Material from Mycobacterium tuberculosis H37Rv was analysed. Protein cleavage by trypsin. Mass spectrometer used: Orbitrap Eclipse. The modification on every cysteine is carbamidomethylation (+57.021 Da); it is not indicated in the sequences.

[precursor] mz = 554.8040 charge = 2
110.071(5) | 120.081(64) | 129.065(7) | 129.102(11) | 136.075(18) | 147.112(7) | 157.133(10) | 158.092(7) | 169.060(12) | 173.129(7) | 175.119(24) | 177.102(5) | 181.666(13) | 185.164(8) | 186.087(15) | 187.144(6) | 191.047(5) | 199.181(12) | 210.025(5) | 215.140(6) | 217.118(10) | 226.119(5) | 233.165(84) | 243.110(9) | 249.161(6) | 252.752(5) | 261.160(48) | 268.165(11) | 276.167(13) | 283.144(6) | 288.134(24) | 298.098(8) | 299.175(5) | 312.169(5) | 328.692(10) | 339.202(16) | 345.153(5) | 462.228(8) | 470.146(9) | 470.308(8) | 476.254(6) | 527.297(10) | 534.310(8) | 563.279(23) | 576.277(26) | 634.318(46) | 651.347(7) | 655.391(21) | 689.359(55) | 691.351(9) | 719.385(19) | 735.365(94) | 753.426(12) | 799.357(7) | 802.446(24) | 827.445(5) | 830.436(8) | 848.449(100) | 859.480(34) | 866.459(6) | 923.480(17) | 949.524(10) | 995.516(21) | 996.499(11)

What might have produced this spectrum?
IFLTASAETR
Confidence in the match: secure
Could also be: -

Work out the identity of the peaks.
y1 (175.119), y2 (276.167), y5 (563.279), y6 (634.318), y7 (735.365), y8 (848.449), y9 (995.516), b2 (261.160), y1-NH3 (158.092), y8-H2O (830.436), a2 (233.165), int. LT-CO (187.144), int. LT (215.140), imm(F) (120.081)
Probable co-eluting peptide: GQGFGQVLM[Oxidation]R (2+, m/z 554.78): b2 (186.087), b3 (243.110), y4 (534.310), y6 (719.385), y7 (866.459), y8 (923.480)